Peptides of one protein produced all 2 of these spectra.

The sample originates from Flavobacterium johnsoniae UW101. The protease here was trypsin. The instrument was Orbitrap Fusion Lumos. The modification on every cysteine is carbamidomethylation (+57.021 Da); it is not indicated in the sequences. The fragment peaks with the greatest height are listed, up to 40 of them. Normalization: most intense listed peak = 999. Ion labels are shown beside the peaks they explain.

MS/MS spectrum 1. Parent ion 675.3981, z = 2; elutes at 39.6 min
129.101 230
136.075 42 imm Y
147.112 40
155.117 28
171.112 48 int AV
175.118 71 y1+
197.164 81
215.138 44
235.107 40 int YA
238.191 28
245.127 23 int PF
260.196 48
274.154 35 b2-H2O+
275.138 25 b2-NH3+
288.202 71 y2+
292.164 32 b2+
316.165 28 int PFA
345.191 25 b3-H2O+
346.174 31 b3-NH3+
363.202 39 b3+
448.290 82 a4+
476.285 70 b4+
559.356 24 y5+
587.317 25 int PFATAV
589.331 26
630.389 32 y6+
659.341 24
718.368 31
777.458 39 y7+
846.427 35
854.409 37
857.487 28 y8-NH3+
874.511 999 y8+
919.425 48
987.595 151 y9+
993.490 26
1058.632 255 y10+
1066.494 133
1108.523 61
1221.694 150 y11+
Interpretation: KYALPFATAVLR (prob. 99%)

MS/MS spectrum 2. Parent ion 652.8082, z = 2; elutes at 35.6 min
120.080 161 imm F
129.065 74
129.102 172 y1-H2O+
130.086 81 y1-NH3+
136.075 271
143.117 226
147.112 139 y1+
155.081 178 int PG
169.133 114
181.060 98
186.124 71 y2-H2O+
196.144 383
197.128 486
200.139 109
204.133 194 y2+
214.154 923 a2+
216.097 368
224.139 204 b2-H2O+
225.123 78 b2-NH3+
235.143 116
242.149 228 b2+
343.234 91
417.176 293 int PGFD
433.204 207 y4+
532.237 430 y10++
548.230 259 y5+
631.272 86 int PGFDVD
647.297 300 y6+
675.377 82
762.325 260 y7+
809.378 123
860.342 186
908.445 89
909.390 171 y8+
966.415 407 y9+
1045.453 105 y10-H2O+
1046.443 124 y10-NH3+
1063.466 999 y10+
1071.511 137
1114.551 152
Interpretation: QLPGFDVDNDGK (prob. 99%)

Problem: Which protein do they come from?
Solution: Outer membrane protein beta-barrel domain-containing protein (Fjoh_1880, A5FIR1).

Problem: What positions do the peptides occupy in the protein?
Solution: QLPGFDVDNDGK (154-165), KYALPFATAVLR (603-614).

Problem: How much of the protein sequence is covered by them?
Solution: That is 24 of 920 residues, so 3%.